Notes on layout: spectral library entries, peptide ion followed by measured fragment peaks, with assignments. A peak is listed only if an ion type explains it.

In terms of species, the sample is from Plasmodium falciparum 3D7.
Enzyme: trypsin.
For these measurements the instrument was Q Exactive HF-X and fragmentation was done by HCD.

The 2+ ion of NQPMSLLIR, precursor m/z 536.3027
* 84.045  0.05 "immonium Q-NH3"
* 86.097  0.49 "immonium L/I"
* 87.056  0.21 "a1"
* 175.120  0.18 "y1"
* 226.083  0.29 "b2-NH3"
* 243.108  0.26 "b2"
* 401.286  0.05 "y3"
* 415.254  0.09 "y7++"
* 470.276  0.04 "y8-H2O++"
* 514.375  0.07 "y4"
* 601.405  0.15 "y5"
* 732.447  0.10 "y6"
* 812.474  0.03 "y7-NH3"
* 829.499  1.00 "y7"
P(correct): 99%

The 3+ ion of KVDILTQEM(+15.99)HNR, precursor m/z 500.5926
* 110.072  0.65 "immonium H"
* 175.119  1.00 "y1"
* 289.161  0.37 "y2"
* 426.221  0.40 "y3"
* 702.301  0.35 "y5"
* 830.358  0.26 "y6"
* 867.403  0.37 "y7-CH4SO"
* 931.410  0.30 "y7"
* 980.492  0.19 "y8-CH4SO"
* 1044.489  0.09 "y8"
P(correct): 99%